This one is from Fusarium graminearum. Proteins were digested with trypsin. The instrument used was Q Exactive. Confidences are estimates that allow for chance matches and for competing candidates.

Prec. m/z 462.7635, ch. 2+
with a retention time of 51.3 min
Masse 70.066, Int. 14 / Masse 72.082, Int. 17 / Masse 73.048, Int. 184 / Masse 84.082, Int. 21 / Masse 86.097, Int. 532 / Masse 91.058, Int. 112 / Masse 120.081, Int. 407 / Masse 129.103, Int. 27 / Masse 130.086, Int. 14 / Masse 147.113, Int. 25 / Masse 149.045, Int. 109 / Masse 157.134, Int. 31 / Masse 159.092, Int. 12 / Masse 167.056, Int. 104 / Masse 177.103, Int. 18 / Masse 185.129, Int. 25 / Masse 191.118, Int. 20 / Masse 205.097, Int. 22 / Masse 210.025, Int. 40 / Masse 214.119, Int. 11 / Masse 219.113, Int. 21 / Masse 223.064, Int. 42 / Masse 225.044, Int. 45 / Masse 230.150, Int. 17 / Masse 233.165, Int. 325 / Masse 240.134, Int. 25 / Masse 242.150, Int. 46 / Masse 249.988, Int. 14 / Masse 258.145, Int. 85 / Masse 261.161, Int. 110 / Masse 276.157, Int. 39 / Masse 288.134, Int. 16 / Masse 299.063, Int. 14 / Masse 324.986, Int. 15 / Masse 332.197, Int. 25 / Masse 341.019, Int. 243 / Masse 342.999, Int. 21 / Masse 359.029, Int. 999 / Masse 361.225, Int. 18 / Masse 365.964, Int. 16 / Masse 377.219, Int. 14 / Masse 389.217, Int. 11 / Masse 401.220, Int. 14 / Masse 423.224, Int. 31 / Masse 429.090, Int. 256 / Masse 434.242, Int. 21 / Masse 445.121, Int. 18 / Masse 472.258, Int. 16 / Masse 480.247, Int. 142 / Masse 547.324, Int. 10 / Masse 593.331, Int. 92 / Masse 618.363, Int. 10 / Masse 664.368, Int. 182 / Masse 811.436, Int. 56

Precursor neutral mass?
923.512 Da, where the mass equals 2 times (m/z − 1.00728).

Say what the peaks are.
y1 (147.113), y2 (276.157), y3 (423.224), y4 (480.247), y5 (593.331), y6 (664.368), y7 (811.436), b2 (261.161), b3 (332.197), y1-H2O (129.103), y1-NH3 (130.086), y2-H2O (258.145), a2 (233.165), AI-CO internal (157.134), GF-CO internal (177.103), AI internal (185.129), FA-CO internal (191.118), GF internal (205.097), FA internal (219.113), AIG internal (242.150), FAIG internal (389.217), immonium K-NH3 (84.082), immonium L/I (86.097), immonium F (120.081)

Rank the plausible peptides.
LFAIGFT[Formyl]K [0.90]

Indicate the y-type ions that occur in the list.
y1, y2, y3, y4, y5, y6 and y7.

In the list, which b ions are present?
b2 and b3.

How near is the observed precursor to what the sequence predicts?
Calculated m/z 462.7631 implies an error of +0.9 ppm.

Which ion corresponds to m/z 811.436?
The peak at m/z 811.436 belongs to y7, i.e. the last 7 residues (FAIGFTK), charge 1+.